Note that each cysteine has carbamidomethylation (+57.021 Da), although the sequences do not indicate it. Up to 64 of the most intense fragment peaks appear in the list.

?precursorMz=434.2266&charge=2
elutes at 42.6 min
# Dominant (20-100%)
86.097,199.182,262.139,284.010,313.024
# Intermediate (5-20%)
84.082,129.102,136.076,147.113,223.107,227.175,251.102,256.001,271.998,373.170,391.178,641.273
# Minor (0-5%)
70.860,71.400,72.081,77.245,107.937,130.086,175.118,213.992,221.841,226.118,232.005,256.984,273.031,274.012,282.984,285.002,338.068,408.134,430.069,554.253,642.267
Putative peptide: LLSYEDK - confident, 99%
Chemical formula: C39H62N8O14
Explained intensity: 67%
Bond coverage: 5 of 6
Protein match: Maltodextrin phosphorylase (malP, P29849)
Location: 445-451
Species: Streptococcus pneumoniae
Precursor neutral mass: 866.439 Da
Assignments:
- 84.08: imm(K-NH3)
- 86.10: imm(L/I)
- 129.10: y1-H2O
- 130.09: y1-NH3
- 136.08: imm(Y)
- 147.11: y1
- 199.18: a2
- 223.11: internal-SY-CO
- 227.18: b2
- 251.10: internal-SY
- 262.14: y2
- 373.17: y3-H2O
- 391.18: y3
- 554.25: y4
- 641.27: y5

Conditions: Organisms in this study: Streptococcus pneumoniae TIGR4 and Streptococcus pneumoniae D39. The protease used was trypsin. Tandem mass spectra were obtained on Q Exactive HF.